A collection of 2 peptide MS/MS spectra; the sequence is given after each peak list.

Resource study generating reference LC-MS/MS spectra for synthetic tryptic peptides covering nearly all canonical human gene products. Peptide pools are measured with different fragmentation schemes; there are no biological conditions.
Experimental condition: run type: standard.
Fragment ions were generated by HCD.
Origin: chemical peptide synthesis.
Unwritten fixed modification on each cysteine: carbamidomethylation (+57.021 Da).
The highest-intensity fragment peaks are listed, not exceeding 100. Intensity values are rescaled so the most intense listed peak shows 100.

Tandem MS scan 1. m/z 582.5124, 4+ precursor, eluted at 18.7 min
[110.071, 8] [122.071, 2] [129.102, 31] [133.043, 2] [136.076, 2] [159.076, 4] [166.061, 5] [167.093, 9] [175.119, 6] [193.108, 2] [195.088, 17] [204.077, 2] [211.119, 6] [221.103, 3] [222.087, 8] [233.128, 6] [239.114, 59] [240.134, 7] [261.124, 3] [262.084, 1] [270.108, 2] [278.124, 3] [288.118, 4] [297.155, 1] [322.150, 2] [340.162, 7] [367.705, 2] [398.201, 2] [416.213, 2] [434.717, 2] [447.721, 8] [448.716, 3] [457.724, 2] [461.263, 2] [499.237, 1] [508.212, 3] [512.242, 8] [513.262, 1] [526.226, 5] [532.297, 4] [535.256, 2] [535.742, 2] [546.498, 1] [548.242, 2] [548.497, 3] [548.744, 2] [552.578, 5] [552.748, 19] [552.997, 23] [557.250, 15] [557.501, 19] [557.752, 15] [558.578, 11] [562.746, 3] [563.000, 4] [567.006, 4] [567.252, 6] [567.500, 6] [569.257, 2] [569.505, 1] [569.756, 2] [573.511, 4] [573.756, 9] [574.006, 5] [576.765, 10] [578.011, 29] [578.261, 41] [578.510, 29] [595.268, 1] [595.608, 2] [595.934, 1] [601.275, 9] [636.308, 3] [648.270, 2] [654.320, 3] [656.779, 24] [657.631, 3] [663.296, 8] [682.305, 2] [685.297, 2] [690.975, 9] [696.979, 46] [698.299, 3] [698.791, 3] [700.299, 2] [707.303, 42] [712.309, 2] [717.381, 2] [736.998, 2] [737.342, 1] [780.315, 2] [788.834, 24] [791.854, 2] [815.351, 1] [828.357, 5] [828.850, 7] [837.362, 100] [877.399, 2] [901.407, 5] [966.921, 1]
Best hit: THTGEKPYTCEECGQAFRR
P(correct): 99%
Alternative assignments: none
Monoisotopic mass: 2326.0219 Da | Neutral mass: 2326.020 Da
Peak labels: y13^2 at 837.362, b2 at 239.114, y17^3 at 696.979, y11^2 at 707.303, precursor-17^4 at 578.261, precursor-17^4+i at 578.510, precursor-18^4 at 578.011, y12^2 at 788.834, y10^2 at 656.779, y18^4+i at 557.501, y18^4+2i at 557.752, y18^4 at 557.250, y13^3 at 558.578, y9^2 at 576.765, y14^3 at 601.275, y16^3 at 663.296, H immonium at 110.071, y7^2 at 447.721, y8^2 at 512.242, y13-17^2 at 828.850, b3 at 340.162, internal-PY-28 at 233.128, a2 at 211.119, y1 at 175.119, y14^2 at 901.407, y13-18^2 at 828.357, b5 at 526.226, internal-TG at 159.076, y4-17 at 532.297, internal-TGE at 288.118, b2-18 at 221.103, b5-18 at 508.212, b6 at 654.320, y11-17^2 at 698.791, b6-18 at 636.308, y11-18^2 at 698.299, b8-18^2 at 448.716, internal-PY at 261.124, internal-TGE-18 at 270.108, y10-17^2 at 648.270, y3-17 at 461.263, Y immonium at 136.076, b3-18 at 322.150, y12-17^2 at 780.315, y6-17 at 717.381, C(cam) immonium at 133.043, internal-TGEK at 416.213, b8^2 at 457.724, y6^2 at 367.705, internal-TC at 262.084, b9-18^2 at 499.237

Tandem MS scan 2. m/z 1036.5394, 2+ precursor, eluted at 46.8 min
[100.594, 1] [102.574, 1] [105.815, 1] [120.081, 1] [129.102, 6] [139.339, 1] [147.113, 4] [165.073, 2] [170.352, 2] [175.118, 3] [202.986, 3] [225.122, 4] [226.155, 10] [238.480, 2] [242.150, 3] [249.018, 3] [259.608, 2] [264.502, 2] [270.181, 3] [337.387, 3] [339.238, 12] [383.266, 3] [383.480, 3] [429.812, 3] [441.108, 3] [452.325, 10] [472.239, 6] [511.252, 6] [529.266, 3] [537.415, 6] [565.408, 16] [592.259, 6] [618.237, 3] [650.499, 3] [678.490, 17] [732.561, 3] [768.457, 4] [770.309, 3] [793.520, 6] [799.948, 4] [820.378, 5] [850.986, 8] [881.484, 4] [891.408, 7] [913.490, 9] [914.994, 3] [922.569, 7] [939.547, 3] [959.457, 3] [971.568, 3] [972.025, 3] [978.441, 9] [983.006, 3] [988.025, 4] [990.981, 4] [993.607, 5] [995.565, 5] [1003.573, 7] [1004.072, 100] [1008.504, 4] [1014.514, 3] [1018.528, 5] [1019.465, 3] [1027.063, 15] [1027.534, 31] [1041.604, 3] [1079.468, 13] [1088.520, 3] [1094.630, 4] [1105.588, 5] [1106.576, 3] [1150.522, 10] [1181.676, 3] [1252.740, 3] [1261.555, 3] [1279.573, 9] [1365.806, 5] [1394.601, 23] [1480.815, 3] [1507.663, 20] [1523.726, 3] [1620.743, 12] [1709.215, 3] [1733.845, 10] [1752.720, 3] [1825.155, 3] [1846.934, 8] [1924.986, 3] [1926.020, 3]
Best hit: PKILLLDEATSALDNDSEK
P(correct): 99%
Alternative assignments: none
Monoisotopic mass: 2071.0685 Da | Neutral mass: 2071.064 Da
Peak labels: precursor-18^2 at 1027.534, y13 at 1394.601, y14 at 1507.663, b6 at 678.490, b5 at 565.408, y10 at 1079.468, y15 at 1620.743, b3 at 339.238, y11 at 1150.522, y16 at 1733.845, b4 at 452.325, b2 at 226.155, y12 at 1279.573, y9 at 978.441, y17 at 1846.934, y8 at 891.408, b8 at 922.569, b7 at 793.520, y1-18 at 129.102, y5 at 592.259, a5 at 537.415, b13 at 1365.806, b9 at 993.607, y7 at 820.378, y1 at 147.113, y18^2 at 988.025, b10 at 1094.630, b11 at 1181.676, y12-18 at 1261.555, a6 at 650.499, b14 at 1480.815